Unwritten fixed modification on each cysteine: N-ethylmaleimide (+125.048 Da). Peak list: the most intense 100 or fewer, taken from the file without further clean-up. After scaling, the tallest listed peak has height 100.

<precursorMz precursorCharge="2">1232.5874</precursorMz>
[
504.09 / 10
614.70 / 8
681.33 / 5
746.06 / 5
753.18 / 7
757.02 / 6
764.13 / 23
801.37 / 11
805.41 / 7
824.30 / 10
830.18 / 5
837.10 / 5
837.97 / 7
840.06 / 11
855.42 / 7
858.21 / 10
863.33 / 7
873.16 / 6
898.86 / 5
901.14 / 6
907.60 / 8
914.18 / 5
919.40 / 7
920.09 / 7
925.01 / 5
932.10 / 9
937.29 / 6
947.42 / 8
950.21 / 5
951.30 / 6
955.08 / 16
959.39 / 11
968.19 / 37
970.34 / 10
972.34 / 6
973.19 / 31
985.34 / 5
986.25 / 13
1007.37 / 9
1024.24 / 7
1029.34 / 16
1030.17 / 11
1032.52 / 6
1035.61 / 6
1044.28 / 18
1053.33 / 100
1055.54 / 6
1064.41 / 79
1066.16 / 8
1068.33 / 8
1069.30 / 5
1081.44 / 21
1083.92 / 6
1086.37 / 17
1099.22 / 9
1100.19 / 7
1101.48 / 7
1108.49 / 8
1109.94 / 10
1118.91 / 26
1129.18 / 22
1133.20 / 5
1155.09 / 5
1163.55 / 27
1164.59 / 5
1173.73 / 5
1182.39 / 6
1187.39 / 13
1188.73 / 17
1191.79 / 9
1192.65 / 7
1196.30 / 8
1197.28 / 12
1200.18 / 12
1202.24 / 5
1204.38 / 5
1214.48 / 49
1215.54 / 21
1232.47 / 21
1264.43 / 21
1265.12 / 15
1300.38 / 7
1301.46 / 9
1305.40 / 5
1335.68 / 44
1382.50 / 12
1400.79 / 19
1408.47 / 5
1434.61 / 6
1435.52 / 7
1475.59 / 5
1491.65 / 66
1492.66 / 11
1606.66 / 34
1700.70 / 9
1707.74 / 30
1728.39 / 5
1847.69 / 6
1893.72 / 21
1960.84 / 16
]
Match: VGAMPDGETN[Deamidated]GVATVGSGVFIGDNAK [0.95]
Mods: deamidation on N10; Formula: C104H166N28O39S; Mass error: +0.6 ppm; Matched intensity: 52%; Cleavages seen: 16 of 25; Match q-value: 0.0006
What each peak is:
504.09 y5
757.02 b8
764.13 y7
830.18 a9
840.06 b9-H2O
858.21 b9
863.33 y8
947.42 y20^2
955.08 b10-H2O
973.19 b10
1007.37 y10
1053.33 y22^2
1064.41 y11
1101.48 a12
1118.91 y23^2
1129.18 b12
1163.55 y12
1164.59 y12+i
1182.39 b13-H2O
1200.18 b13
1264.43 y13
1301.46 b14
1335.68 y14
1382.50 b15-H2O
1434.61 y15
1491.65 y16
1492.66 y16+i
1606.66 y17
1700.70 b19
1707.74 y18
1847.69 b20
1893.72 y20
1960.84 b21

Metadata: Cleaved with trypsin. Setup: Orbitrap Fusion Lumos, CID. Fragment tolerance: 0.5 m/z.